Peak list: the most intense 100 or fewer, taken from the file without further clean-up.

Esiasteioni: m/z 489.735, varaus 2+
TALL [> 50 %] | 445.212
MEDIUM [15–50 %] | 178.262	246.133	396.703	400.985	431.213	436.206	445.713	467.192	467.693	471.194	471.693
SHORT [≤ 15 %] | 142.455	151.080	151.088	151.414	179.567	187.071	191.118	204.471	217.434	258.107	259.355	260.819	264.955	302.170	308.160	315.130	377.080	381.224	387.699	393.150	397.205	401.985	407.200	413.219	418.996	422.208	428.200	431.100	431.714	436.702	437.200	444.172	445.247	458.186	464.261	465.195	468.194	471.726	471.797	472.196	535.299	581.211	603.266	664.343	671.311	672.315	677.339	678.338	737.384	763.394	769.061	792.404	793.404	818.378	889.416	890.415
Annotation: 308.160 y3; 464.261 y4; 535.299 y5; 664.343 y6; 792.404 y7; 396.703 y7++; 187.071 b2; 315.130 b3; 444.172 b4; 671.311 b6; 818.378 b7; 889.416 b8; 445.212 b8++; 387.699 y7-H2O++; 436.206 b8-H2O++; 436.702 b8-NH3++; 258.107 int EQ; 458.186 int EQEA; 397.205 y7++ isotope; 437.200 b8-NH3++ isotope; 445.713 b8++ isotope; 672.315 b6 isotope; 793.404 y7 isotope; 890.415 b8 isotope
Putative IDs:
1. GEQEARFAA (confidence 99%)
Modified residues: none
Monoisotopic mass: 977.4567 Da
Cleavages seen: 7 of 8
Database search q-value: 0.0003
Protein match: Protein FAM131A (FAM131A, Q6UXB0)
Residues: 161-169
Neutral mass: 977.455 Da
Residues whose order the peaks leave open: G1-E2

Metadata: The sample is from Homo sapiens. Conditions of this sample: material: brain tumor tissue; clinical group: medulloblastoma; extract: HLA class I immunoprecipitation (W6/32). Prep note: protease digestion skipped. Instrument: Orbitrap Fusion Lumos (fragmentation by CID).